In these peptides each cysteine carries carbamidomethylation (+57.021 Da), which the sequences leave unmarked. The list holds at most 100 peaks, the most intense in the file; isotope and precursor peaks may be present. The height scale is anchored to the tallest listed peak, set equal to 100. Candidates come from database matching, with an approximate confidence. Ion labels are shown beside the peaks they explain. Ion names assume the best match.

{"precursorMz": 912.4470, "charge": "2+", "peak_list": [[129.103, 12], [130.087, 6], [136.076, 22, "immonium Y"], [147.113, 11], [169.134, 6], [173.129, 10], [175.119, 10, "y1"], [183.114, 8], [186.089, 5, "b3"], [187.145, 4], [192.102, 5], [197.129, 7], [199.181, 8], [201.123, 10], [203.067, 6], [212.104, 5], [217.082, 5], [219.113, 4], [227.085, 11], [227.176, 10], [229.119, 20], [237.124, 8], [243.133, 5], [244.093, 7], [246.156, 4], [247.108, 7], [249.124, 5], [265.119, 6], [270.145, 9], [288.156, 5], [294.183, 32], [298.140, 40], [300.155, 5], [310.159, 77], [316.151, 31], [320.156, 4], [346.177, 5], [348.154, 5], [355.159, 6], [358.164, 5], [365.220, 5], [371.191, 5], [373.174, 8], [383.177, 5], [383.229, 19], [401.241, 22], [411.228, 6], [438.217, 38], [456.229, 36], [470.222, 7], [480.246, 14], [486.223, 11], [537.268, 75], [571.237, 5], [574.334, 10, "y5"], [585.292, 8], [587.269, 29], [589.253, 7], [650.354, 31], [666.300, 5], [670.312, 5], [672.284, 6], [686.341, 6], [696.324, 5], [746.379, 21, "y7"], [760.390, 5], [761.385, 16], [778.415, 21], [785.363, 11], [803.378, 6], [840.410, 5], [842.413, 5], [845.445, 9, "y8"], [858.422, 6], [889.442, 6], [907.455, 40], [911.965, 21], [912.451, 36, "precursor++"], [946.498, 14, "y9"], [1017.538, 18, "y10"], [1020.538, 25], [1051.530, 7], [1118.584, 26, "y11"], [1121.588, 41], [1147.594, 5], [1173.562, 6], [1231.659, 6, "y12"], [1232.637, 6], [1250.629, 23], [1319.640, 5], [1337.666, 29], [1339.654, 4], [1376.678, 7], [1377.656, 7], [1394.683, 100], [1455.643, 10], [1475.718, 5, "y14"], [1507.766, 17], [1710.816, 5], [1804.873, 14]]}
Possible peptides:
- GGAYDELTATVGDALSQR - 0.90
Modified residues: none | Formula: C76H122N22O30 | Calculated mass: 1822.8697 Da | Precursor mass error: +5.3 ppm | Share of listed intensity explained: 13% | Bonds covered: 10 of 17 | From protein: CBS domain-containing protein (SMACR_07041, A0A8S8ZXC3) | Position in protein: 319-336 | Taxon: Sordaria macrospora | Precursor neutral mass: 1822.879 Da

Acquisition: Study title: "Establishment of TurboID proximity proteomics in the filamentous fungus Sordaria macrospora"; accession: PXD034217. Derived from Sordaria macrospora. Sample details: material: mycelium; medium: Sordaria Westergaard's medium with 50 nM biotin and 40 mg/L arginine; time: 4 days growth; treatment: biotin boost 10 µM, 30 min; extract: biotin affinity purification (Strep-Tactin). Cleavage enzyme: trypsin. These spectra were measured on Q Exactive HF. Processing: isotope clusters collapsed and converted to charge 1; other peaks left as measured.